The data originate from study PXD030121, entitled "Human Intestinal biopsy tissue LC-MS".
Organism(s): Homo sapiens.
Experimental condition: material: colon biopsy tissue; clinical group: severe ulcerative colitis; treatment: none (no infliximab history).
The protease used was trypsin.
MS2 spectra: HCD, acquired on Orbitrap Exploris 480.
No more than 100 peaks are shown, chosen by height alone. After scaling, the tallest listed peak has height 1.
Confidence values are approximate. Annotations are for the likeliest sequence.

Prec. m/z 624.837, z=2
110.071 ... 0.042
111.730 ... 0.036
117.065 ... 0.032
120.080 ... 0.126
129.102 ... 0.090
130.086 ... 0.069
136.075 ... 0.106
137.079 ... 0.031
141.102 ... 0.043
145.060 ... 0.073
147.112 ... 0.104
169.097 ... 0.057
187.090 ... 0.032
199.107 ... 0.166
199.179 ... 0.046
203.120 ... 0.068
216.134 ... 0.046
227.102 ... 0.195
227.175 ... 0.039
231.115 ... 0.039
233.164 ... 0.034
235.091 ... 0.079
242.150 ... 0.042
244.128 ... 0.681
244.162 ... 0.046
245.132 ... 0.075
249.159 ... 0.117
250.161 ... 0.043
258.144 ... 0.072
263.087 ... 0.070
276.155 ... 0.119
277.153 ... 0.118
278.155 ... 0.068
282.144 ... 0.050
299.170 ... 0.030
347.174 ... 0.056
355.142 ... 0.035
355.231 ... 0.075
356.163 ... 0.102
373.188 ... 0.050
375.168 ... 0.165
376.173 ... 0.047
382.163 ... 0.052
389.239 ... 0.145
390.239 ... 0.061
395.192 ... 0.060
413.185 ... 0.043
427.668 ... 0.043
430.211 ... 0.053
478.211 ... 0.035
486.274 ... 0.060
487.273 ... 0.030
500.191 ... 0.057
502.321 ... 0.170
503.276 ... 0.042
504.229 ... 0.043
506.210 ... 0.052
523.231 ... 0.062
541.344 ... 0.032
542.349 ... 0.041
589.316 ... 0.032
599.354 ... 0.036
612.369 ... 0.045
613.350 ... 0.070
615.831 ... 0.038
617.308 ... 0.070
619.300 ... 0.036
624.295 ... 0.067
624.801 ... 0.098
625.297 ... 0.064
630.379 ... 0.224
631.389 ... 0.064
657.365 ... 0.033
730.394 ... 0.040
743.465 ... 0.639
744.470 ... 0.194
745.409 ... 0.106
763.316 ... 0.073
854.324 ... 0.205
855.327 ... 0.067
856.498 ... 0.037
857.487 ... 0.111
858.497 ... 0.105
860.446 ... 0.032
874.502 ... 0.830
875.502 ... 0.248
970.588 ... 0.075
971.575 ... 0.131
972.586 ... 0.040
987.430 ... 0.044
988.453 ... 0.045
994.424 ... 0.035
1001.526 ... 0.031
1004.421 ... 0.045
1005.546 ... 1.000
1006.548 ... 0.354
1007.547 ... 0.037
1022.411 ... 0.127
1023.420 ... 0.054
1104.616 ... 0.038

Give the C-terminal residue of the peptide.
The residue is lysine (K).

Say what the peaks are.
  147.112 y1 +K
  276.155 y2 +E
  389.239 y3 +L
  502.321 y4 +L
  630.379 y5 +Q
  743.465 y6 +L
  874.502 y7 +M
  1005.546 y8 +M
  503.276 y8^2+
  1104.616 y9 +V
  145.060 b2 +SG
  244.128 b3 +V
  375.168 b4 +M
  506.210 b5 +M
  619.300 b6 +L
  129.102 y1-18
  130.086 y1-17
  258.144 y2-18
  612.369 y5-18
  613.350 y5-17
  856.498 y7-18
  857.487 y7-17
  117.065 a2
  216.134 a3
  347.174 a4
  478.211 a5
  615.831 precursor-18^2+
  199.179 int(LL-28)
  203.120 int(VM-28)
  227.175 int(LL)
  231.115 int(VM)
  235.091 int(MM-28)
  242.150 int(LQ)
  245.132 int(ML)
  263.087 int(MM)
  355.231 int(LQL)
  373.188 int(MLQ)
  376.173 int(MML)
  486.274 int(MLQL)
  504.229 int(MMLQ)
  390.239 y3 M+1
  487.273 int(MLQL) M+1
  744.470 y6 M+1
  858.497 y7-17 M+1
  875.502 y7 M+1
  1006.548 y8 M+1
  1007.547 y8 M+2

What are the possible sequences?
SGVMMLQLLEK, probability 99%

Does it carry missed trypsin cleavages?
Missed cleavages: none.

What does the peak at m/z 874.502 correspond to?
m/z 874.502 is identified as y7, representing the last 7 residues (MLQLLEK), charge 1+.

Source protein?
Ethylmalonyl-CoA decarboxylase (ECHDC1, Q9NTX5), residues 79 to 89.